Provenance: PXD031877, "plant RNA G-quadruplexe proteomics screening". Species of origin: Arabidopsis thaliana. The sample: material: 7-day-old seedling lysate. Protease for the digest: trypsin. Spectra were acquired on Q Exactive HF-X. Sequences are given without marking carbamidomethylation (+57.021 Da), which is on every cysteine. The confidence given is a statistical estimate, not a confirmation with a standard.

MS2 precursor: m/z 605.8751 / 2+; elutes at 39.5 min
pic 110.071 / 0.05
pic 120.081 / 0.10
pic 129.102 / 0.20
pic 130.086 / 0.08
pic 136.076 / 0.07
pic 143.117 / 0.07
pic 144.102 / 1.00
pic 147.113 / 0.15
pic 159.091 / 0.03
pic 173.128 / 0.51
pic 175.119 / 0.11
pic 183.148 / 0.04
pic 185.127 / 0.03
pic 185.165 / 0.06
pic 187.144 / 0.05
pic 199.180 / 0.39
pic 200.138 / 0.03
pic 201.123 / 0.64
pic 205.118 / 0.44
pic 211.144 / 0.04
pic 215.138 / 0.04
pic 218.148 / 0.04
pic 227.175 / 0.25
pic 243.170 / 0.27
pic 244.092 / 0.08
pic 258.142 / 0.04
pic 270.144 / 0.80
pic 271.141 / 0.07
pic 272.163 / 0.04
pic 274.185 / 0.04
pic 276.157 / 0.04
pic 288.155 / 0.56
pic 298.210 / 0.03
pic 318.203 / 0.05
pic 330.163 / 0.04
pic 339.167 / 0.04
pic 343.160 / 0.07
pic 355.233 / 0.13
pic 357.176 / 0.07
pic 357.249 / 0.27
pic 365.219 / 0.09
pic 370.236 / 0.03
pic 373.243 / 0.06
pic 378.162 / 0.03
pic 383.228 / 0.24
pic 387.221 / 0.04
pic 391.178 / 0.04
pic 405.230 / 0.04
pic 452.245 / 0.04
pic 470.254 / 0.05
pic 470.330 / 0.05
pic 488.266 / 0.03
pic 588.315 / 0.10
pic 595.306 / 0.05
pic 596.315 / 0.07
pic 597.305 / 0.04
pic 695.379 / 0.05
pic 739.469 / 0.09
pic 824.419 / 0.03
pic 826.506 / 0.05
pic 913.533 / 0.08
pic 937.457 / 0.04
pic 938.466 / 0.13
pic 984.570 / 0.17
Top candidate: LLASSPTALPLK - almost certain, 99%
PTMs: none | Elemental formula: C56H99N13O16 | Monoisotopic mass: 1209.7333 Da | Mass error: +2.0 ppm | Explained intensity: 38% | Observed mass: 1209.736 Da | Order not fixed by the main ion series: P6-A8, P10-L11
Assigned peaks: 147.113 -> y1+; 357.249 -> y3+; 470.330 -> y4+; 739.469 -> y7+; 370.236 -> y7++; 826.506 -> y8+; 913.533 -> y9+; 984.570 -> y10+; 227.175 -> b2+; 298.210 -> b3+; 129.102 -> y1-H2O+; 130.086 -> y1-NH3+; 243.170 -> y2-NH3+; 199.180 -> a2+; 270.144 -> internal PTA; 343.160 -> internal ASSP; 357.176 -> internal SPTA; 383.228 -> internal PTAL